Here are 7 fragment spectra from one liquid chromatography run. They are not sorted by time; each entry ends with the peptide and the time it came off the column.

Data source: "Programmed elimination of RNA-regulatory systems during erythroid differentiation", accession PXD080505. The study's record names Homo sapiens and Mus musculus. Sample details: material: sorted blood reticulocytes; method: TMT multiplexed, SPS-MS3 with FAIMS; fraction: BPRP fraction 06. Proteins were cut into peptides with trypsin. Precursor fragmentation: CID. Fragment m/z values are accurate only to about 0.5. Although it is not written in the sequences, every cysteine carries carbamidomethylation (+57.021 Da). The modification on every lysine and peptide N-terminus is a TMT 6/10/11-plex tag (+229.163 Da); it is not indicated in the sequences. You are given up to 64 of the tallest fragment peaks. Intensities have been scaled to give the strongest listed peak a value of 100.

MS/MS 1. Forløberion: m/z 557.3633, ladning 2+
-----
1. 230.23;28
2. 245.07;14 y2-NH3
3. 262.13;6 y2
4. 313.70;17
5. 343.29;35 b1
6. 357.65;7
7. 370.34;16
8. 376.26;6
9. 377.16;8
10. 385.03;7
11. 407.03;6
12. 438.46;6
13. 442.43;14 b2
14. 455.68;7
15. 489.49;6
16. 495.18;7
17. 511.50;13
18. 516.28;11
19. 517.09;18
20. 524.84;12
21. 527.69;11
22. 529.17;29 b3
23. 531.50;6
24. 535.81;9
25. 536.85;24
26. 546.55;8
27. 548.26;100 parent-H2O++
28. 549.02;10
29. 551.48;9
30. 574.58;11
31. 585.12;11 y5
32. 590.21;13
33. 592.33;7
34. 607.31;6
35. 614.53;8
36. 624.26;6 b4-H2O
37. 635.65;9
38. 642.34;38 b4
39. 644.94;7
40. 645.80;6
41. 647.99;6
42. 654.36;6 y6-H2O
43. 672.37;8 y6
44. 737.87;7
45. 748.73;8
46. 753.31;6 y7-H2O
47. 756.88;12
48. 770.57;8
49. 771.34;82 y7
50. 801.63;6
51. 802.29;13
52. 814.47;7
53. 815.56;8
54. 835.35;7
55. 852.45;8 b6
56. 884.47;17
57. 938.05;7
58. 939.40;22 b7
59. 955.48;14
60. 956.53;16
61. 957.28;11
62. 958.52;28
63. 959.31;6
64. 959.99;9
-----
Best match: LVSLPLSR
Estimated probability: 98%
Other candidates: n/a
Elution time: 63.0 minutes

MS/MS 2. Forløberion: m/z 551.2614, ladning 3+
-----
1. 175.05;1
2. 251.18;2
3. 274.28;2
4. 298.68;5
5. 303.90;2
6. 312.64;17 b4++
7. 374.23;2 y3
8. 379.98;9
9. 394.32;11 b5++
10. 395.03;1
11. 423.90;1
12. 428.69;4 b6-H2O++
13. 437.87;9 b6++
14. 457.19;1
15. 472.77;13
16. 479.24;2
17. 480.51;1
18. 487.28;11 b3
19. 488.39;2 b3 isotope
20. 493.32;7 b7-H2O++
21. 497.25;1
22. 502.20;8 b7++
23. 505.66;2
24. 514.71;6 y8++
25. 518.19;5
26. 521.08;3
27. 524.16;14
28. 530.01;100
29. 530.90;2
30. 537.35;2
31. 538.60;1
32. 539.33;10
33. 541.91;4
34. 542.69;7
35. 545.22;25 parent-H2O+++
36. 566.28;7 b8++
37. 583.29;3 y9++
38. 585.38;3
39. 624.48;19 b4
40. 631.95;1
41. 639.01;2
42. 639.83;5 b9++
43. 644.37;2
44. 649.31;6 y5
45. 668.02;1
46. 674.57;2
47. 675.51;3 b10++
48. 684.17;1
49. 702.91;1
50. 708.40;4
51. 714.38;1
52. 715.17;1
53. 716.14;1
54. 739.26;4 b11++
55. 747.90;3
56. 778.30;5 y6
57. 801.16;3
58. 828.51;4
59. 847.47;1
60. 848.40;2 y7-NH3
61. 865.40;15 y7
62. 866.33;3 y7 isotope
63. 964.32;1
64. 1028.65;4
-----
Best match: AADHYSEQM[Oxidation]AQR
Estimated probability: 99%
Other candidates: n/a
Elution time: 5.7 minutes

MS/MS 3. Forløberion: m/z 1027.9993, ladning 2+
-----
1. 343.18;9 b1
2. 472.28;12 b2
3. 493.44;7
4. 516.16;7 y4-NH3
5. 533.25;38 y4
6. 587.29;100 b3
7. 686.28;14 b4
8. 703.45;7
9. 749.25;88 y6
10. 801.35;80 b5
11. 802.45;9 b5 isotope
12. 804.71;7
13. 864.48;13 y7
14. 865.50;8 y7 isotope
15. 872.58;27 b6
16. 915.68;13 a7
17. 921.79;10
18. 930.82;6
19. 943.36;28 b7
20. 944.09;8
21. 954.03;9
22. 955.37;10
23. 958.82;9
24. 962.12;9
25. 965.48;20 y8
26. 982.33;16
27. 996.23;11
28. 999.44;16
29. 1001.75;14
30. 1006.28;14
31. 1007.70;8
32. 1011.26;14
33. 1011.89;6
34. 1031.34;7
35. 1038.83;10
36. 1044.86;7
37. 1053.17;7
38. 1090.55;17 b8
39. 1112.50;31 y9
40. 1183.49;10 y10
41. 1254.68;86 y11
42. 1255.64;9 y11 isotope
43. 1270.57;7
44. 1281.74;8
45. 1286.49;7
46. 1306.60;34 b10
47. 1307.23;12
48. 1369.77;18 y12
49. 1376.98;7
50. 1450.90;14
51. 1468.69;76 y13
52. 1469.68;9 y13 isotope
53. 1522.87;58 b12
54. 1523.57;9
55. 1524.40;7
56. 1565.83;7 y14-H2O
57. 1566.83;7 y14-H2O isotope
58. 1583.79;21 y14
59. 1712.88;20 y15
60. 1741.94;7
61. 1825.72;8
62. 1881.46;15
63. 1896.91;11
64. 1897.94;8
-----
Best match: LEDVDAAFTDTDCVVR
Estimated probability: 99%
Other candidates: n/a
Elution time: 68.1 minutes

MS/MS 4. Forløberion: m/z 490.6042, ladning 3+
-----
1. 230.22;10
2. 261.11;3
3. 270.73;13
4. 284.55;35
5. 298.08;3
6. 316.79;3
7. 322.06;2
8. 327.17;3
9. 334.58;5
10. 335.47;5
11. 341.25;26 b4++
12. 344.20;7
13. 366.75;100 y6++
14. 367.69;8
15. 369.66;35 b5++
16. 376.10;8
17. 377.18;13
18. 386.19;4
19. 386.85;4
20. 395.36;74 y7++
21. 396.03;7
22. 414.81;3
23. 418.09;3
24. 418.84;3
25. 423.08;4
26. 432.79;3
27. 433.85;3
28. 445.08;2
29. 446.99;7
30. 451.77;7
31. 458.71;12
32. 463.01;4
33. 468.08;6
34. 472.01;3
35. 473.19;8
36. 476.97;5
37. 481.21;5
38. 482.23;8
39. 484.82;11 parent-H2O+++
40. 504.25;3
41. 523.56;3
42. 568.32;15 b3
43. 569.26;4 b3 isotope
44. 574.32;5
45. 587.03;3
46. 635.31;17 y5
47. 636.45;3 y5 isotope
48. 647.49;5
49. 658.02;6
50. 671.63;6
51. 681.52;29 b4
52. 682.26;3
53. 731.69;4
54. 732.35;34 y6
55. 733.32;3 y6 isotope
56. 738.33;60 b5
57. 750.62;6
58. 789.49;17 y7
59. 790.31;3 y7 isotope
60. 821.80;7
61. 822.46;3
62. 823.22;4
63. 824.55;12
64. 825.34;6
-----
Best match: QPLLGPPESM[Oxidation]R
Estimated probability: 95%
Other candidates: n/a
Elution time: 36.8 minutes

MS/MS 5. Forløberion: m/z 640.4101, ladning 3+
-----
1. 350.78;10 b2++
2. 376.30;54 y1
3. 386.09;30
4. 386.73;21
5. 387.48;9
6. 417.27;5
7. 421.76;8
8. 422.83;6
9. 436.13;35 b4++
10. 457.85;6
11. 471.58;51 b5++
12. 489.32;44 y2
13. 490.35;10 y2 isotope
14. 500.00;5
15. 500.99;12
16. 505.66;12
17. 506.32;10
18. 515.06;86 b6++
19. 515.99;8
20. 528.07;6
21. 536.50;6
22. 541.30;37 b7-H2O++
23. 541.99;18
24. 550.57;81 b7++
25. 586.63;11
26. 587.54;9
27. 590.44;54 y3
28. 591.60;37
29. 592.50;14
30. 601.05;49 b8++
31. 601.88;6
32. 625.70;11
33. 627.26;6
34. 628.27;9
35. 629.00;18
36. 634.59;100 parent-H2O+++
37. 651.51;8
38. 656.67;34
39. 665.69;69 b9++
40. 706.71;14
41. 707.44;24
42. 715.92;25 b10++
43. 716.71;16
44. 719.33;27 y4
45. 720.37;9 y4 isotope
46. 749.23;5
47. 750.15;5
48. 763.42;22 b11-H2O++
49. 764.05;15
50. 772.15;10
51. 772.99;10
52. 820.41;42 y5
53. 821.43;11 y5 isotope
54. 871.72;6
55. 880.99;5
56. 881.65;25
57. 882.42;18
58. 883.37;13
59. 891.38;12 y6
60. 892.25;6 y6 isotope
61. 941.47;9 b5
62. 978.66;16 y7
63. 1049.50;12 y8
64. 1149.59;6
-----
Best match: KLAVASATETLK
Estimated probability: 99%
Other candidates: n/a
Elution time: 47.6 minutes

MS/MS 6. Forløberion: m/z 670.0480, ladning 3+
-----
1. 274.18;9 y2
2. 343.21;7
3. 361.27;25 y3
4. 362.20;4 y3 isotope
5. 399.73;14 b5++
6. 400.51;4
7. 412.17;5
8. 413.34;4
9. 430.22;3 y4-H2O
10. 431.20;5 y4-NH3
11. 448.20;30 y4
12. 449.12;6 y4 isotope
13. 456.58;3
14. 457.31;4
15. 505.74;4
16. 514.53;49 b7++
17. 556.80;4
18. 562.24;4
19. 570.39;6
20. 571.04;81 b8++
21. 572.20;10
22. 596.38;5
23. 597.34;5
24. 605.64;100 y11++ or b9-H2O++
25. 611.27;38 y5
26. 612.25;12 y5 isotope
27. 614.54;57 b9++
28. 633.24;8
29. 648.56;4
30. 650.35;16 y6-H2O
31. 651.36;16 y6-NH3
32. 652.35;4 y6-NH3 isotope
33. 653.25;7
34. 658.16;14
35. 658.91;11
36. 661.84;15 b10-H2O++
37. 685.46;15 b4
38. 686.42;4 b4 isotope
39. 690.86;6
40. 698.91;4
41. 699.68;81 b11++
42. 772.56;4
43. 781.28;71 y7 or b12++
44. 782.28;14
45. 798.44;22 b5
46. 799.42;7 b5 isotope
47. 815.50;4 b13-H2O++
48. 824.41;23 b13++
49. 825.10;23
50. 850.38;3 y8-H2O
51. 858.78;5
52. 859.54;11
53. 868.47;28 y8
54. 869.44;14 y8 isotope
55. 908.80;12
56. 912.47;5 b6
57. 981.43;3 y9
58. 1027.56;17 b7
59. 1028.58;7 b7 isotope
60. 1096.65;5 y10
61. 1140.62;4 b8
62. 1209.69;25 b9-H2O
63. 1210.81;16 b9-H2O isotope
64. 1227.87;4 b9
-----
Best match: TLQLLNDLSIGYSSVR
Estimated probability: 99%
Other candidates: n/a
Elution time: 82.1 minutes

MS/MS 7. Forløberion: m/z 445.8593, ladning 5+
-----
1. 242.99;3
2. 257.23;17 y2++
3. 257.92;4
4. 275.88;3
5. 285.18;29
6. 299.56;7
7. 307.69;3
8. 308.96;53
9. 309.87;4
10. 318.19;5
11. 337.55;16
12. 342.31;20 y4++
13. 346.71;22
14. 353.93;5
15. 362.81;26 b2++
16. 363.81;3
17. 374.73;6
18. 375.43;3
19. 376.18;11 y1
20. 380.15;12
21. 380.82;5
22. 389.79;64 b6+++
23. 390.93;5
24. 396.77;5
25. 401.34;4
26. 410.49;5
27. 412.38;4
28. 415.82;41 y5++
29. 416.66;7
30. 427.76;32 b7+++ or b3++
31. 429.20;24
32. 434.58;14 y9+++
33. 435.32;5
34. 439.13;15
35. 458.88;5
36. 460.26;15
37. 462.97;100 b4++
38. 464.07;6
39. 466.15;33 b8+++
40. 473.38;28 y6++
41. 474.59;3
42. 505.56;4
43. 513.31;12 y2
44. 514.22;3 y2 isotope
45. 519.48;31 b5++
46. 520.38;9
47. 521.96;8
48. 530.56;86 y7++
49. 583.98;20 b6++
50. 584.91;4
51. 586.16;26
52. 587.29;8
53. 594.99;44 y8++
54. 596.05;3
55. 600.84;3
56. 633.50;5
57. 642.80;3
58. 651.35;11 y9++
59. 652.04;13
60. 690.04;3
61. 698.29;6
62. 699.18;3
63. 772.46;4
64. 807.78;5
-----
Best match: KHEALENDFAVHK
Estimated probability: 99%
Other candidates: n/a
Elution time: 30.0 minutes